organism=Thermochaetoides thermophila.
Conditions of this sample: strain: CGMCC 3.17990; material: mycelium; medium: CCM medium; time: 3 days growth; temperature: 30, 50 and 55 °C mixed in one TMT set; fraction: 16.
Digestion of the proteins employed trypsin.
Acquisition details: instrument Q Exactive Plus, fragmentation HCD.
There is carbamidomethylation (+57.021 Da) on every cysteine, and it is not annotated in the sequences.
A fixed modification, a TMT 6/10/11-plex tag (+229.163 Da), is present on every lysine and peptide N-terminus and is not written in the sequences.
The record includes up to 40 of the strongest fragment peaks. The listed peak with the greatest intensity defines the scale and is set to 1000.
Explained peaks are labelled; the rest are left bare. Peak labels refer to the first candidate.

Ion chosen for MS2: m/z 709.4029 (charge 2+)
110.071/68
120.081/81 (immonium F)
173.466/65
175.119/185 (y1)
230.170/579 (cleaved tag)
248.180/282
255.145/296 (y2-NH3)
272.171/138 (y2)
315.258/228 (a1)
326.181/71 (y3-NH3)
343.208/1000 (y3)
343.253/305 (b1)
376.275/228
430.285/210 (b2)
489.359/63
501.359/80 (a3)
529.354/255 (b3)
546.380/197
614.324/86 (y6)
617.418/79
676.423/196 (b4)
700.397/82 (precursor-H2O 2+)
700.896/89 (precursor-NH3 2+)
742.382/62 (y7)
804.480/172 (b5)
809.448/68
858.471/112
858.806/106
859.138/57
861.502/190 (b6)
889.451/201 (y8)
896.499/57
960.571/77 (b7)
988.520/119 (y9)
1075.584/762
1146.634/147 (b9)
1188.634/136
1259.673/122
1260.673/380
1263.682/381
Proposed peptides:
  ISVFQGVDAPR (prob. 99%)
Elemental formula: C61[13C]4H105N16[15N]O18; Monoisotopic mass: 1416.7928 Da; Precursor mass error: -1.1 ppm; Intensity explained: 61%; Backbone bonds with an ion: 10 of 10; Protein: Presequence protease, mitochondrial (CTHT_0066280, G0SGG8); Protein positions: 922-932; Neutral mass: 1416.791 Da; Order not fixed by the main ion series: none